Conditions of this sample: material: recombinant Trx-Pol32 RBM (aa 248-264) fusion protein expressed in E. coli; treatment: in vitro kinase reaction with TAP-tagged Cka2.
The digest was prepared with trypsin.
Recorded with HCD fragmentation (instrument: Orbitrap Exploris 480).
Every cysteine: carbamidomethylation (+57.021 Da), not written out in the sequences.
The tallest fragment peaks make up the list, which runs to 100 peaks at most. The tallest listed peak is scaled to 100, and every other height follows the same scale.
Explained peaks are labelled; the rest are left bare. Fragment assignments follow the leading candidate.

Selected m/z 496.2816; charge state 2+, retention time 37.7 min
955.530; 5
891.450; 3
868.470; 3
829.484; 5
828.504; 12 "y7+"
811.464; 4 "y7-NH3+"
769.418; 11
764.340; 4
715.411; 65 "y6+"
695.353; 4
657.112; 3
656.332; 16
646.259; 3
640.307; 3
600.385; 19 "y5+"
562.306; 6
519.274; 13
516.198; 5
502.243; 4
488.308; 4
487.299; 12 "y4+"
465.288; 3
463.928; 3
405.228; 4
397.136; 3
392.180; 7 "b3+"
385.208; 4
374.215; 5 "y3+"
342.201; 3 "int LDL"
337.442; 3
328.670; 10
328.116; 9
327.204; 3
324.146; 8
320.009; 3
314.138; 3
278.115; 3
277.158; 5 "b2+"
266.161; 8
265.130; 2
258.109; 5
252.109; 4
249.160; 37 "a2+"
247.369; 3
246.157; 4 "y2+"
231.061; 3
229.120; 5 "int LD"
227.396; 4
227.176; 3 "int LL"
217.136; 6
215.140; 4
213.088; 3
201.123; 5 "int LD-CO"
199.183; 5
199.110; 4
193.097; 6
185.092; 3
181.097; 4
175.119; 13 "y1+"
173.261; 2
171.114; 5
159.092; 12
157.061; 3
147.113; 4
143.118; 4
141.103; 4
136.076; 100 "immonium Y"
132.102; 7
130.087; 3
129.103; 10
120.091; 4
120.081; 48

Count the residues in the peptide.
Number of residues: 8.

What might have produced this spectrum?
{"YLDLLQAR": 0.99}
Likely also present: TPDDSFLEWHKPASVLHNMVR/5 at m/z 496.65, with b2+ 199.110, b3+ 314.138, y3+ 405.228, b5+ 516.198, y4+ 519.274, y5+ 656.332, y6+ 769.418